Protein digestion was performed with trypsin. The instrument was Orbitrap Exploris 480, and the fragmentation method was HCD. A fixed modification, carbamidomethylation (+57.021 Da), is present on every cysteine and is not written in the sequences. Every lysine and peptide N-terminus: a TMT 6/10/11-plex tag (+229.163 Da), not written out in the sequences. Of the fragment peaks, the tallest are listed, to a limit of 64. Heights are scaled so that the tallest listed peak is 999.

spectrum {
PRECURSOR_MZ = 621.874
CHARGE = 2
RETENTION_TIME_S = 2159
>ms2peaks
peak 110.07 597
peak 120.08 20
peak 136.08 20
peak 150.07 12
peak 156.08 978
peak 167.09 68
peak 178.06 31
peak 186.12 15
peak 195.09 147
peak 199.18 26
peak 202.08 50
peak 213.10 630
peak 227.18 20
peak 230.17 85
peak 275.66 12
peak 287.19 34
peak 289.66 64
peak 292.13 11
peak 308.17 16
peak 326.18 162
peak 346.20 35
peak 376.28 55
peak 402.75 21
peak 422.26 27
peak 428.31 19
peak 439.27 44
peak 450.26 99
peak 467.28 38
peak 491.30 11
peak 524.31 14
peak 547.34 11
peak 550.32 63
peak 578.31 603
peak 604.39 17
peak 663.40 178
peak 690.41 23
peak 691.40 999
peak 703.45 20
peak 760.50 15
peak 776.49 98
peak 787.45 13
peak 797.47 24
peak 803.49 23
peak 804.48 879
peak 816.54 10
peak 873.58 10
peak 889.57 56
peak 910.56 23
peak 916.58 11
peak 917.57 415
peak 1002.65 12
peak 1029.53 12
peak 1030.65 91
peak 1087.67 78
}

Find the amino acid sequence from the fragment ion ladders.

A neutral mass of 1241.733 Da follows from the precursor at m/z 621.874 with charge 2+.

y ions, from the C-terminus, starting at water plus a proton (19.018):
y1 156.08: +137.06 = H
y2 213.10: +57.02 = G
y3 326.18: +113.08 = L/I
y4 439.27: +113.09 = L/I
Subtract the last y ion from the whole peptide (MH+): 803.47 = a gap, not read here

Series: b; read from: N-terminus; start: a proton (1.007):
b1 287.19: +286.18 = G with the terminal +229.16
b2 450.26: +163.07 = Y
b3 578.31: +128.05 = Q
b4 691.40: +113.09 = L/I
b5 804.48: +113.08 = L/I
b6 917.57: +113.09 = L/I
b7 1030.65: +113.08 = L/I
b8 1087.67: +57.02 = G
From the final b ion to the whole peptide (MH+ minus water): 137.06 = H

The peptide matched here is GYQIIILGH; its mass is calculated as 1241.733 Da. The masses do not tell L from I, so that choice is not read from the ladders.

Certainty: 99%
Fragment ions:
b4	691.40
y1	156.08
b5	804.48
y2	213.10
b3	578.31
H immonium	110.07
b6	917.57
a4	663.40
y3	326.18
y2-H2O	195.09
b2	450.26
a5	776.49
b7	1030.65
intact tag	230.17
b8	1087.67
a3	550.32
a6	889.57
y4	439.27
b1	287.19
a2	422.26
internal II-CO	199.18
internal II	227.18
Y immonium	136.08
y3-H2O	308.17
b5-NH3	787.45
a7	1002.65
internal YQ	292.13